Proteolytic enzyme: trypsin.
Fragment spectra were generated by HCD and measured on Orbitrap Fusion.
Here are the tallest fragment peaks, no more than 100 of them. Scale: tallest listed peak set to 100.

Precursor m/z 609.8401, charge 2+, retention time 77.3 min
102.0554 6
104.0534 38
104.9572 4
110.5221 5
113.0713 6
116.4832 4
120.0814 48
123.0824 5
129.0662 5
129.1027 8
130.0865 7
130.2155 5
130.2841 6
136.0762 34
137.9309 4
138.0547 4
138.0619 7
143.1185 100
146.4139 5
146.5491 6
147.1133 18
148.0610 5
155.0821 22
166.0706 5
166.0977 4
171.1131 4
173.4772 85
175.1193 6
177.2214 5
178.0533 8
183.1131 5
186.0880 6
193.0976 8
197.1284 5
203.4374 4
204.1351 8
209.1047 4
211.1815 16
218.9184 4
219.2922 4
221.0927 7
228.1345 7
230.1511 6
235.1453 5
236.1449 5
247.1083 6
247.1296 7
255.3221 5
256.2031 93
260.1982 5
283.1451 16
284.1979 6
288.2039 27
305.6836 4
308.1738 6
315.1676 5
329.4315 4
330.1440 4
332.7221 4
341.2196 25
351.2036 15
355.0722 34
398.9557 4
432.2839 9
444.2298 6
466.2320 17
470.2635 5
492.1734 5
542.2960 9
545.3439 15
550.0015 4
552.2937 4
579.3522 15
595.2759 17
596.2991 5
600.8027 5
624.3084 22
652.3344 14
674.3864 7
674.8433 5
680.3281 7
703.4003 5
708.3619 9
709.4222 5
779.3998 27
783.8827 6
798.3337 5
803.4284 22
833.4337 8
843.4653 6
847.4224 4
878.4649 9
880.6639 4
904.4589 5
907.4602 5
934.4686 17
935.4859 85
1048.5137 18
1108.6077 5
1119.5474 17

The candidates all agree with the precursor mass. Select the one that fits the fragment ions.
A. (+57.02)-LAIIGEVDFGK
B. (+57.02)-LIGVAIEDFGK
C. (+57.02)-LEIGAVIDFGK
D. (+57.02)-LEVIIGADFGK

Answer: B

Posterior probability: 85%
Ion assignments: 143.1185 a1; 256.2031 a2; 935.4859 y9; 120.0814 imm F; 779.3998 y7; 341.2196 b3; 147.1133 y1; 595.2759 y5; 466.2320 y4; 351.2036 y3; 878.4649 y8; 708.3619 y6; 129.1027 y1-H2O; 204.1351 y2; 130.0865 y1-NH3; 228.1345 internal-GVA; 102.0554 imm E; 284.1979 b2; 171.1131 b1